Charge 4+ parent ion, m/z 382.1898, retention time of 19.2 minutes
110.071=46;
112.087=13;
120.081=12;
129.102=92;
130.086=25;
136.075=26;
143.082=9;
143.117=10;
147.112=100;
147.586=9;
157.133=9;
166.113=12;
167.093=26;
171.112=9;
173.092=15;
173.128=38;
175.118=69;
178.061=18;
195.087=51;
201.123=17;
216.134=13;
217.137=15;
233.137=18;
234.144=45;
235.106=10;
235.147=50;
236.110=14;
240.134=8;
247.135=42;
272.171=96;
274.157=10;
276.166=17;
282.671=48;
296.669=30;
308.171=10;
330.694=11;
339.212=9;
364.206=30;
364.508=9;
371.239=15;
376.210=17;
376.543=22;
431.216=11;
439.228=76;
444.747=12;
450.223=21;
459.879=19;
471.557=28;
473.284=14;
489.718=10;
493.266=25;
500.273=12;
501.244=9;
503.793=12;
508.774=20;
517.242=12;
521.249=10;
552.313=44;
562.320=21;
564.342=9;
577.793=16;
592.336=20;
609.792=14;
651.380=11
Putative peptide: LGHAEQKDEM[Oxidation]VPR, almost certain
PTMs: oxidation on M10 | Molecular formula: C63H104N20O22S | Calculated monoisotopic mass: 1524.7355 Da | Backbone bonds with an ion: 6 of 12 | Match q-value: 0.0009 | Measured neutral mass: 1524.730 Da | Order not shown by the fragments: A4-M10
Fragment ions:
- y1, 175.118
- y2, 272.171
- y3, 371.239
- y10++, 609.792
- y12+++, 471.557
- b2, 171.112
- b3, 308.171
- y4-NH3, 501.244
- y10-CH4SO++, 577.793
- b8-H2O++, 431.216
- a2, 143.117
- imm. H, 110.071
- imm. R-NH3, 112.087

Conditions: The sample was sourced from Homo sapiens. Sample conditions: strain: HEK293; material: cell lysate; extract: GFP-Trap affinity pull-down. Protein cleavage by trypsin. Data were collected with HCD fragmentation on Q Exactive HF-X.